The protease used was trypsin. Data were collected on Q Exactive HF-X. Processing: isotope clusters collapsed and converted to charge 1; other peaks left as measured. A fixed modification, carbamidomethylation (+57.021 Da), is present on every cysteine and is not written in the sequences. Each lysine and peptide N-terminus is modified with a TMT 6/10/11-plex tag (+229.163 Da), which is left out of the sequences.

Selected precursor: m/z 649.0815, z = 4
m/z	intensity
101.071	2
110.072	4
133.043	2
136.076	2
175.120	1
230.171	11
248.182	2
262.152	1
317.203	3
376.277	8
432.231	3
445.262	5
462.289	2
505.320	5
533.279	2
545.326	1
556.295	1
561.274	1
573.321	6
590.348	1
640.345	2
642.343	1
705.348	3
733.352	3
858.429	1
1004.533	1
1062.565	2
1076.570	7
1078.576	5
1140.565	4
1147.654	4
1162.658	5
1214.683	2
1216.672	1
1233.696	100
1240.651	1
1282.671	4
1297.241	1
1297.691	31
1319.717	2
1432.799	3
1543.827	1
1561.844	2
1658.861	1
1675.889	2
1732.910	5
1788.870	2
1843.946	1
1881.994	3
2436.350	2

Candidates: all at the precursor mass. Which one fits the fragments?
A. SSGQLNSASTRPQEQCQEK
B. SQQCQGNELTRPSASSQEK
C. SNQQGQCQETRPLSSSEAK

Which one? B, SQQCQGNELTRPSASSQEK.

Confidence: 0.99
Matched peaks:
101.071	imm(Q)
133.043	imm(C(cam))
230.171	tag ion
317.203	b1
376.277	y1
445.262	b2
505.320	y2
545.326	a3
556.295	b3-NH3
573.321	b3
733.352	b4
858.429	b13++
1062.565	y8
1319.717	y10
1432.799	y11
1543.827	y12-H2O
1561.844	y12
1658.861	y13-NH3
1675.889	y13
1732.910	y14
1843.946	y15-NH3